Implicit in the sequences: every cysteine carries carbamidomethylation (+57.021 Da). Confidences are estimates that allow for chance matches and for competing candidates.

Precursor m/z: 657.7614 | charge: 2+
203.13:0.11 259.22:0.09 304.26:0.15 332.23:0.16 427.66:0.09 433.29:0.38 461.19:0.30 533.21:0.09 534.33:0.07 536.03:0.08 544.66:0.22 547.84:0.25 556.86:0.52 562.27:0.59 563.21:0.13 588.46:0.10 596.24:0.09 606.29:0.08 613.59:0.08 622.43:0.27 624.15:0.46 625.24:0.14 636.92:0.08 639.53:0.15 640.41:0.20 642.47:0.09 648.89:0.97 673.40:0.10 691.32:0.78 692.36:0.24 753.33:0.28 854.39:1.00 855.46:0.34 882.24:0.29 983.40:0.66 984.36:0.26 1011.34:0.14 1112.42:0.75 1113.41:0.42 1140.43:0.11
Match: AMEEYEEEER (prob. 99%)
Modified residues: none | Molecular formula: C53H79N13O24S | Calculated monoisotopic mass: 1313.5082 Da | Share of listed intensity explained: 88% | Bonds covered: 9 of 9 | Neutral mass: 1313.508 Da
Identified fragments:
203.13  b2+
304.26  y2+
332.23  b3+
427.66  y6++
433.29  y3+
461.19  b4+
547.84  y8-H2O++
556.86  y8++
562.27  y4+
563.21  y4+ isotope
596.24  a5+
606.29  b5-H2O+
622.43  y9++
624.15  b5+
625.24  b5+ isotope
648.89  parent-H2O++
691.32  y5+
692.36  y5+ isotope
753.33  b6+
854.39  y6+
855.46  y6+ isotope
882.24  b7+
983.40  y7+
984.36  y7+ isotope
1011.34  b8+
1112.42  y8+
1113.41  y8+ isotope
1140.43  b9+

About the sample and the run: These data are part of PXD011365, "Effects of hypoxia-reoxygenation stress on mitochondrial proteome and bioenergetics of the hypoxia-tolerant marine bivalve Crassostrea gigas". Organism of origin: Magallana gigas. The sample: material: gill mitochondria; extract: phosphoprotein-enriched mitochondrial proteins. Proteolysis: trypsin. MS2 resolution: low (0.5 m/z tolerance).